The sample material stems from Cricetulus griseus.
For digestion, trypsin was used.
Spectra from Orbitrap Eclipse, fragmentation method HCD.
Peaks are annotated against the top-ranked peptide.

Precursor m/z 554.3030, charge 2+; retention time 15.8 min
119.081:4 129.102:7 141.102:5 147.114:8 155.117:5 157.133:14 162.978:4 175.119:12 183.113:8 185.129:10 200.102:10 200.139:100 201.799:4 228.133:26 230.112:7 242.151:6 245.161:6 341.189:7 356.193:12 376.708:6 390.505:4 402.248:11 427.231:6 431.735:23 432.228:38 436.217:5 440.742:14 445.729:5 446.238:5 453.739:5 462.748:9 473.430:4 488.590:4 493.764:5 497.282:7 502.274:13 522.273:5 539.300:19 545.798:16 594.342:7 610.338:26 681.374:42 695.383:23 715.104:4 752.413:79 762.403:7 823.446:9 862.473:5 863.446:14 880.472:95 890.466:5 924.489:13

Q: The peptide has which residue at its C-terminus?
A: Arginine, written R.

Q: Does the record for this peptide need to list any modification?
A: No.

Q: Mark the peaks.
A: 175.119 y1+; 402.248 y3+; 539.300 y4+; 610.338 y5+; 681.374 y6+; 341.189 y6++; 752.413 y7+; 376.708 y7++; 880.472 y8+; 440.742 y8++; 497.282 y9++; 228.133 b2+; 356.193 b3+; 427.231 b4+; 522.273 y4-NH3+; 863.446 y8-NH3+; 432.228 y8-NH3++; 200.139 a2+; 545.798 parent-NH3++; 200.102 int QA; 242.151 int IQ

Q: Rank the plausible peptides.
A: NIQAAAHQVR [almost certain, 99%]

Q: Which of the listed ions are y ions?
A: y1, y3, y4, y5, y6, y7, y8 and y9.

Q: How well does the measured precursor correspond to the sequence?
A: That is an error of -2.7 ppm, since the calculated m/z is 554.3045.

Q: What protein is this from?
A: U3 small nucleolar RNA-associated protein 14-like A (I79_004966, G3H3X5), residues 672 to 681; the same sequence is also encoded elsewhere (other genes: 1).

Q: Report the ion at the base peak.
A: m/z 200.139 is a2+: the first 2 residues (NI), charge 1+, minus CO.